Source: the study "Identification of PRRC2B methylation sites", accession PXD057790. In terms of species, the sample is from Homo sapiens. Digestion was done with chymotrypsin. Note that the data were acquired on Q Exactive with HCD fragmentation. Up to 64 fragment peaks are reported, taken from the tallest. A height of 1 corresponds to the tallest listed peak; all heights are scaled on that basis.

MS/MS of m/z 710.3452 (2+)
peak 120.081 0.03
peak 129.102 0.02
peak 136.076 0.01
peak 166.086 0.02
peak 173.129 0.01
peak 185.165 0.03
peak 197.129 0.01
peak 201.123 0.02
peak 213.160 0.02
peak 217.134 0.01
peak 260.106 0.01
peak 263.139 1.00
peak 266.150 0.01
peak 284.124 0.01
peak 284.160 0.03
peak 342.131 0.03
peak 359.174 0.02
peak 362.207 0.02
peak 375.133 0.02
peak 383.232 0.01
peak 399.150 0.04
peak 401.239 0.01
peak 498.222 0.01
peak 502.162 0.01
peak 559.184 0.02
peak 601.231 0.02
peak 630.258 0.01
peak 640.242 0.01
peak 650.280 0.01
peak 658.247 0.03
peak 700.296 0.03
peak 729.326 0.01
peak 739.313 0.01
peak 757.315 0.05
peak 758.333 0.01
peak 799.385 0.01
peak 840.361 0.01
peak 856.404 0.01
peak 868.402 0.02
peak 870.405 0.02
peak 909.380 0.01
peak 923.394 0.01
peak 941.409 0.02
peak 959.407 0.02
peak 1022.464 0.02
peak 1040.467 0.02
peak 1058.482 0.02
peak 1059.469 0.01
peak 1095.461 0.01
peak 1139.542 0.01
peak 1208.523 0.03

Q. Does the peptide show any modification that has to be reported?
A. Yes. To be listed: carbamidomethylation on C9.

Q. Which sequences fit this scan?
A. ISTVGPEDC(+57.02)VVPF 0.99

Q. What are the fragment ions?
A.
| m/z | ion |
|---|---|
| 120.081 | F immonium |
| 166.086 | y1 |
| 173.129 | a2 |
| 197.129 | int(VP) |
| 201.123 | b2 |
| 260.106 | int(C(+57.02)V) |
| 263.139 | y2 |
| 284.124 | int(GPE) |
| 284.160 | b3-H2O |
| 342.131 | int(PED) |
| 359.174 | int(C(+57.02)VV) |
| 362.207 | y3 |
| 375.133 | int(DC(+57.02)V) |
| 383.232 | b4-H2O |
| 399.150 | int(GPED) |
| 401.239 | b4 |
| 502.162 | int(PEDC(+57.02)) |
| 601.231 | int(PEDC(+57.02)V) |
| 700.296 | int(PEDC(+57.02)VV) |
| 799.385 | b8 |
| 941.409 | b9-H2O |
| 959.407 | b9 |
| 1040.467 | b10-H2O |
| 1058.482 | b10 |
| 1139.542 | b11-H2O |

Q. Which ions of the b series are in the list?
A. b2, b4, b8, b9 and b10.

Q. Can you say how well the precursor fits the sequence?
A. Error in ppm: +0.5 (calculated m/z 710.3449).